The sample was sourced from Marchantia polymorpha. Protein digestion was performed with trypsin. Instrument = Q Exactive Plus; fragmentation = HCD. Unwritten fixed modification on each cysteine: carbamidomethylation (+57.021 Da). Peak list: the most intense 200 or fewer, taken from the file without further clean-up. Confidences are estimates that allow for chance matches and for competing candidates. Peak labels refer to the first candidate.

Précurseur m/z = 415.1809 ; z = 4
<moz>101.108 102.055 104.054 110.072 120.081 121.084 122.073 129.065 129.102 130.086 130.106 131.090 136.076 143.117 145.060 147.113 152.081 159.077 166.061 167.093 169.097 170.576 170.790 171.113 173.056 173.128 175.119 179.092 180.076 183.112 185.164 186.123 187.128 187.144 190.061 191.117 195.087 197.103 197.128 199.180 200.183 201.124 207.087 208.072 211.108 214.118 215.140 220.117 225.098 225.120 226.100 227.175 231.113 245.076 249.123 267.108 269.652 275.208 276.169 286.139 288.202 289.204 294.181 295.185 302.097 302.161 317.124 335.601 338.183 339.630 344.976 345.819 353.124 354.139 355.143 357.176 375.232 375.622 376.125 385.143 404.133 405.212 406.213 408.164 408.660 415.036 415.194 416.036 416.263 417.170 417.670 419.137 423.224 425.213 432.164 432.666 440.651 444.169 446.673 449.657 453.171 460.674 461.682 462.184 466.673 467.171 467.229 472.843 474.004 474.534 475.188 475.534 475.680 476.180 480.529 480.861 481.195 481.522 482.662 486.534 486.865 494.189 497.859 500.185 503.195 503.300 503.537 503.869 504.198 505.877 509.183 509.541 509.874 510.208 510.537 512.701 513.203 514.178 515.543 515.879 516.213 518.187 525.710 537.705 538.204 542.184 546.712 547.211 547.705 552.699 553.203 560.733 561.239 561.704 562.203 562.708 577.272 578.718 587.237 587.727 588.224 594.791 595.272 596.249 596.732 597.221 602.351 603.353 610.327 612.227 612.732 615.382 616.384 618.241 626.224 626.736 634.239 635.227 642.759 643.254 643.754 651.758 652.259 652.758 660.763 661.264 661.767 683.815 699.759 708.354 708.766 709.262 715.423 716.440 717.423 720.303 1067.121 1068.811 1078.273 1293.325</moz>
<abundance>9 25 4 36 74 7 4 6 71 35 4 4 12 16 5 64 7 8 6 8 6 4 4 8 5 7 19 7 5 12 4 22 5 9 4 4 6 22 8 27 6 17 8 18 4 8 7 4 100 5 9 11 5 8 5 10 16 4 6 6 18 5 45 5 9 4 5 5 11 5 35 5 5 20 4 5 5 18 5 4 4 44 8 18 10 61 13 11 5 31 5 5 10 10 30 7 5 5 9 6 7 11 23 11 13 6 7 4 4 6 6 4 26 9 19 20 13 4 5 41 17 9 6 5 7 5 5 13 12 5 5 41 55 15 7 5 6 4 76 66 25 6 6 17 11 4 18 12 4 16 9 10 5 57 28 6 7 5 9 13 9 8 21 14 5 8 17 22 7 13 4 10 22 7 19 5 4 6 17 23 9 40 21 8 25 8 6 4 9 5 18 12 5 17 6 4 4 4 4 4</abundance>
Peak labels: 147.113 y1 +K; 294.181 y2 +F; 423.224 y3 +E; 595.272 y5 +GD; 708.354 y6 +L; 503.195 y9++ +GD[Cation:Ca]S; 546.712 y10++ +S; 596.249 y11++ +V; 660.763 y12++ +E; 486.534 y13+++ +H; 515.543 y14+++ +S; 201.124 b2 +LS; 338.183 b3 +H; 467.229 b4 +E; 432.164 b8++; 475.680 b9++ +S; 560.733 b11++ +LG; 618.241 b12++ +D; 129.102 y1-H2O; 130.086 y1-NH3; 276.169 y2-H2O; 405.212 y3-H2O; 494.189 y9-H2O++; 537.705 y10-H2O++; 587.237 y11-H2O++; 587.727 y11-NH3++; 651.758 y12-H2O++; 183.112 b2-H2O; 466.673 b9-H2O++; 173.128 a2; 286.139 int(LGD); 302.097 int(GDE); 354.139 int(SHE); 101.108 immonium K; 102.055 immonium E; 110.072 immonium H; 120.081 immonium F; 121.084 immonium F isotope; 130.106 y1-H2O isotope; 131.090 y1-NH3 isotope; 295.185 y2 isotope; 355.143 int(SHE) isotope; 406.213 y3-H2O isotope; 432.666 b8++ isotope; 467.171 b9-H2O++ isotope; 476.180 b9++ isotope; 486.865 y13+++ isotope; 515.879 y14+++ isotope; 516.213 y14+++ 2nd isotope; 538.204 y10-H2O++ isotope; 547.211 y10++ isotope; 561.239 b11++ isotope; 588.224 y11-NH3++ isotope; 652.259 y12-H2O++ isotope; 652.758 y12-H2O++ 2nd isotope; 661.264 y12++ isotope; 661.767 y12++ 2nd isotope
ID: LSHEVSGDSLGDEFK and a calcium ion in place of two protons (+37.947 Da), position not fixed by the fragments (highly likely)
Precursor neutral mass: 1656.694 Da